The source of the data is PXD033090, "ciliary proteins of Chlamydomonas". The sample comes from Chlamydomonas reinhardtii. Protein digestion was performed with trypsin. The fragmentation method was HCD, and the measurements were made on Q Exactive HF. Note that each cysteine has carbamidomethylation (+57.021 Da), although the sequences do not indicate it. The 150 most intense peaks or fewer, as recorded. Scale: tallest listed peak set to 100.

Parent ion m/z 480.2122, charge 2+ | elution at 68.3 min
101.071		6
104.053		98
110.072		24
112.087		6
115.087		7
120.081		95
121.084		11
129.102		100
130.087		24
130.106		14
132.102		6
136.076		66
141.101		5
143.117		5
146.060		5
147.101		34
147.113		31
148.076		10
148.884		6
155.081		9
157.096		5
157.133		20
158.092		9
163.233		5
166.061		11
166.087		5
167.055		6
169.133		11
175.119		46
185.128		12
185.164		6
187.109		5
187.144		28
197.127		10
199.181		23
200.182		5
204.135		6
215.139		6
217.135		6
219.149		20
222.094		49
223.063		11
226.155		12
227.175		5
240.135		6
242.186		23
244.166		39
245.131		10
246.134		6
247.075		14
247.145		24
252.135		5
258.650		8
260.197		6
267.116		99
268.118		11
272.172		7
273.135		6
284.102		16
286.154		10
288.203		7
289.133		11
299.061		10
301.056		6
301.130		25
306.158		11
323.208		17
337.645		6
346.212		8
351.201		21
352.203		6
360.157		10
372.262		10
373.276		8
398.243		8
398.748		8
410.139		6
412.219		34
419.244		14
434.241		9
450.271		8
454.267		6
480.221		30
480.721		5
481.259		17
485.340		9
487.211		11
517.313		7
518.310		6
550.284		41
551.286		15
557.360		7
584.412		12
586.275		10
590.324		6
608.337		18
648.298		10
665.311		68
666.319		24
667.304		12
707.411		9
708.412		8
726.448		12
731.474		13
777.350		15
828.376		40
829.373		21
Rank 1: MYDMLMR, 0.99
Elemental formula: C40H66N10O11S3
Calculated mass: 958.4075 Da
Error: +2.5 ppm
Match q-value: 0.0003
Protein: Kinesin associated protein (KAP, Q5G8B9)
Protein's organism: Chlamydomonas reinhardtii
Residues whose order the peaks leave open: none
Matched peaks:
175.12 y1
306.16 y2
419.24 y3
550.28 y4
665.31 y5
828.38 y6
410.14 b3
158.09 y1-17
289.13 y2-17
267.12 a2
360.16 int. DML
104.05 imm(M)
112.09 imm(R-17)
136.08 imm(Y)
268.12 a2 M+1
551.29 y4 M+1
666.32 y5 M+1
829.37 y6 M+1